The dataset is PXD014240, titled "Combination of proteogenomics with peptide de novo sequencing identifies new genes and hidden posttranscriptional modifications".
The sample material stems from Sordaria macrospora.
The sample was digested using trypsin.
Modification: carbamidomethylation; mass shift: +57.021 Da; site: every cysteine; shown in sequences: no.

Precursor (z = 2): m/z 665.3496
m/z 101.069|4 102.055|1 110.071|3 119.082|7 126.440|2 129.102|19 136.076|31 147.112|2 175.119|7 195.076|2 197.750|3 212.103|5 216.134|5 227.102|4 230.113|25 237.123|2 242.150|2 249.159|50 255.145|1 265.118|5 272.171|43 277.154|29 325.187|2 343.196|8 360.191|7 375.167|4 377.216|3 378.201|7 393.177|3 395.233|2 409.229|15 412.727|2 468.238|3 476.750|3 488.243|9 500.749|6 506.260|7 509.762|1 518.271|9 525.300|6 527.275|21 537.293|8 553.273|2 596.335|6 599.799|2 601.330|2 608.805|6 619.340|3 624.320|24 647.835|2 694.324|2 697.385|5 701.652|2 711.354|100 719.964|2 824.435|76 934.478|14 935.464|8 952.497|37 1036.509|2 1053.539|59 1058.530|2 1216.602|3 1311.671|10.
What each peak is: 101.069 (Q immonium), 110.071 (H immonium), 136.076 (Y immonium), 175.119 (y1), 212.103 (int(TQ-H2O)), 230.113 (int(TQ)), 237.123 (int(YT-CO)), 242.150 (int(QL)), 249.159 (a2), 255.145 (y2-NH3), 265.118 (int(YT)), 272.171 (y2), 277.154 (b2), 325.187 (int(TQL-H2O)), 343.196 (int(TQL)), 360.191 (b3-H2O), 375.167 (int(YTQ-H2O)), 378.201 (b3), 393.177 (int(YTQ)), 409.229 (y3), 468.238 (y8-NH3²⁺), 476.750 (y8²⁺), 506.260 (b4), 518.271 (y9-H2O²⁺), 527.275 (y9²⁺), 537.293 (y4), 599.799 (y10-H2O²⁺), 601.330 (b5-H2O), 608.805 (y10²⁺), 619.340 (b5), 624.320 (y5), 694.324 (y6-NH3), 711.354 (y6), 824.435 (y7), 934.478 (y8-H2O), 935.464 (y8-NH3), 952.497 (y8), 1036.509 (y9-NH3), 1053.539 (y9), 1058.530 (b9), 1216.602 (y10)
Hits:
1. LYTQLSSQHPR	0.99
Calculated monoisotopic mass: 1328.6837 Da
Error: +0.7 ppm
Share of listed intensity explained: 86%
Bonds covered: 10 of 10
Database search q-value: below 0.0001